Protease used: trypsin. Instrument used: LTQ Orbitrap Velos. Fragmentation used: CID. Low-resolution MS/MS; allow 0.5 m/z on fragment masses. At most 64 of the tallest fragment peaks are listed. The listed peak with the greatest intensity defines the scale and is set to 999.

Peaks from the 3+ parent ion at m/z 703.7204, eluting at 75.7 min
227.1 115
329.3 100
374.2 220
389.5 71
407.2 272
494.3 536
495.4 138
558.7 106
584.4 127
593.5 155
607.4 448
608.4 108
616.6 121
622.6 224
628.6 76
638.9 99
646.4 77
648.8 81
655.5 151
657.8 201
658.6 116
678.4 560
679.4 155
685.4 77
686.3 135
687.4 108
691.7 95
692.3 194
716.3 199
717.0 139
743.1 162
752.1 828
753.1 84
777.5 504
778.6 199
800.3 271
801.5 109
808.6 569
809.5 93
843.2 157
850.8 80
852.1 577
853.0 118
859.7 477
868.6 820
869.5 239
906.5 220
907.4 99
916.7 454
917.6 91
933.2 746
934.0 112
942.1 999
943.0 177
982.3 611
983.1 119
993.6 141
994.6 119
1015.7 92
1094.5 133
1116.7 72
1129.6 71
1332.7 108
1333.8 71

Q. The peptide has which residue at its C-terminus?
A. Lysine [K].

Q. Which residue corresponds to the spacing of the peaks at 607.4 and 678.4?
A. Between the peaks lies a gap of 71.0, matching alanine (A), for which the residue mass is 71.0.

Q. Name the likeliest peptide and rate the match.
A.
- ILFPTDLSQTSEVALSFLK (0.99)

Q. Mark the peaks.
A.
  407.2 y3
  494.3 y4
  607.4 y5
  678.4 y6
  777.5 y7
  389.5 y7(2+)
  906.5 y8
  993.6 y9
  1094.5 y10
  655.5 y12(2+)
  868.6 y16(2+)
  942.1 y17(2+)
  227.1 b2
  374.2 b3
  1116.7 b10
  558.7 b10(2+)
  1332.7 b12
  716.3 b13(2+)
  752.1 b14(2+)
  808.6 b15(2+)
  852.1 b16(2+)
  982.3 b18(2+)
  646.4 y12-H2O(2+)
  593.5 b11-H2O(2+)
  743.1 b14-H2O(2+)
  916.7 b17-H2O(2+)
  495.4 y4 13C
  608.4 y5 13C
  679.4 y6 13C
  778.6 y7 13C
  907.4 y8 13C
  1333.8 b12 13C

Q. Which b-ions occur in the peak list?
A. b2, b3, b10, b12, b13, b14, b15, b16 and b18.

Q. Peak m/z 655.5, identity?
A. Identity of m/z 655.5: y12(2+) - the last 12 residues (SQTSEVALSFLK), charge 2+.

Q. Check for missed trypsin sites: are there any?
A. Missed cleavages: none.